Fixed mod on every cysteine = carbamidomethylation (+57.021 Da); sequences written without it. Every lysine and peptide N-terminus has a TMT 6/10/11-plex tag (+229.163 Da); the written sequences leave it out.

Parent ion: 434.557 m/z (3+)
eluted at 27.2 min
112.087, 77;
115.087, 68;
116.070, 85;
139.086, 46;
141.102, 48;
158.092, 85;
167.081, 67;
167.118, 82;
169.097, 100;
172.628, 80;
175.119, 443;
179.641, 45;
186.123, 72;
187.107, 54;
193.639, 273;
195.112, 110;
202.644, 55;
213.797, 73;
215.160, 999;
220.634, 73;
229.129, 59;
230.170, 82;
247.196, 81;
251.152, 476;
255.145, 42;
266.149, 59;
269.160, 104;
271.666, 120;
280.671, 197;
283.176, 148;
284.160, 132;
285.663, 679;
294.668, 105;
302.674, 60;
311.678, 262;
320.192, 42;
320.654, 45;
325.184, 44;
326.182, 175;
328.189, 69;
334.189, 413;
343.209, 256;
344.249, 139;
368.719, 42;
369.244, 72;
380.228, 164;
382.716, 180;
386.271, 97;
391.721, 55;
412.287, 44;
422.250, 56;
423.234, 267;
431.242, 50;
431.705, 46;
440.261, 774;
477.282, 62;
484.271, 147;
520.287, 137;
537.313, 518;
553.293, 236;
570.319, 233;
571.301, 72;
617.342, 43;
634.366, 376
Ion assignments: 175.119 y(1) | 343.209 y(3) | 440.261 y(4) | 220.634 y(4)^2+ | 537.313 y(5) | 269.160 y(5)^2+ | 634.366 y(6) | 386.271 b(1) | 193.639 b(1)^2+ | 251.152 b(2)^2+ | 431.705 b(5)^2+ | 158.092 y(1)-NH3 | 229.129 y(2)-NH3 | 326.182 y(3)-NH3 | 422.250 y(4)-H2O | 423.234 y(4)-NH3 | 520.287 y(5)-NH3 | 617.342 y(6)-NH3 | 484.271 b(2)-NH3 | 570.319 b(3)-H3PO4 | 285.663 b(3)-H3PO4^2+ | 334.189 b(4)-H3PO4^2+ | 382.716 b(5)-H3PO4^2+ | 431.242 b(6)-H3PO4^2+ | 141.102 int PA-CO | 167.118 int PP-CO | 169.097 int PA | 195.112 int PP | 266.149 int PPA | 112.087 imm R-NH3 | 230.170 intact tag
Likeliest peptide: RDS[+79.9663]PPPPAR
Reliability: 99%
Monoisotopic mass: 1300.6492 Da
Share of listed intensity explained: 63%
Bond coverage: 7 of 8
Protein: Serine/threonine-protein kinase PAK 4 (PAK4, O96013)
Position in protein: 102-110

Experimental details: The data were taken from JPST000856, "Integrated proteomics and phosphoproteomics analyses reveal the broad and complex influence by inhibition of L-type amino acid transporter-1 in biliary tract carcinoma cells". Species: Homo sapiens. Proteolysis: trypsin. Recorded on Q Exactive.